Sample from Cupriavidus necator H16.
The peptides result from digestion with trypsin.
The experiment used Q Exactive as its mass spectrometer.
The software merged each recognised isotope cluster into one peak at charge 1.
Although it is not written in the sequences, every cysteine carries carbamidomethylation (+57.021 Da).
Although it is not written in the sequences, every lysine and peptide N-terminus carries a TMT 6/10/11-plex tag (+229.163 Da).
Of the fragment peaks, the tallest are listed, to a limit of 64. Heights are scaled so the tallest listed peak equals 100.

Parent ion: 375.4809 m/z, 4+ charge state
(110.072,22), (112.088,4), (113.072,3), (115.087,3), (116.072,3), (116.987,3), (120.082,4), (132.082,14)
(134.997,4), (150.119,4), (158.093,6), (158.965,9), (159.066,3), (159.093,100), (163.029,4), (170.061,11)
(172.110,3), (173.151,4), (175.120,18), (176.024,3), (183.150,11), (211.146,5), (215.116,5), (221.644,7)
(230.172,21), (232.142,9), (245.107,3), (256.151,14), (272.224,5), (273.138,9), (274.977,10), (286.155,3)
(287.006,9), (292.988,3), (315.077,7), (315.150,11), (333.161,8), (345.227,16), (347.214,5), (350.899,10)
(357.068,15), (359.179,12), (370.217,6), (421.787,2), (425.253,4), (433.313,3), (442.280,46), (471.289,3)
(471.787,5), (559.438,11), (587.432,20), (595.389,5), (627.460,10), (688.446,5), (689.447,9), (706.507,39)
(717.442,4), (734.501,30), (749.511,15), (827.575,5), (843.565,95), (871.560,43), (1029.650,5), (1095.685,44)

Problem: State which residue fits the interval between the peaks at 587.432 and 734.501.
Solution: Subtraction gives 147.069, which matches the residue mass of phenylalanine (F) (147.068).

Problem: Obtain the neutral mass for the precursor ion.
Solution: First m/z − 1.00728, then × 4: 1497.894 Da.

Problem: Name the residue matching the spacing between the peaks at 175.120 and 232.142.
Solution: Observed difference: 57.022. Matching residue: glycine (G). Residue mass: 57.021.

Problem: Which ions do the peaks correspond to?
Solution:
m/z 110.07: imm H
m/z 112.09: imm R-NH3
m/z 120.08: imm F
m/z 158.09: y1-NH3
m/z 159.09: imm W
m/z 175.12: y1
m/z 183.15: int. PL-CO
m/z 211.15: int. PL
m/z 215.12: y2-NH3
m/z 221.64: y4++
m/z 230.17: cleaved tag
m/z 232.14: y2
m/z 345.23: y3
m/z 425.25: y4-NH3
m/z 442.28: y4
m/z 559.44: a1
m/z 587.43: b1
m/z 706.51: a2
m/z 734.50: b2
m/z 843.57: a3
m/z 871.56: b3

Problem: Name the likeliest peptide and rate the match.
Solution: KFHWPLGR (prob. 99%)

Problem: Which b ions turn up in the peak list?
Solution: b1, b2 and b3.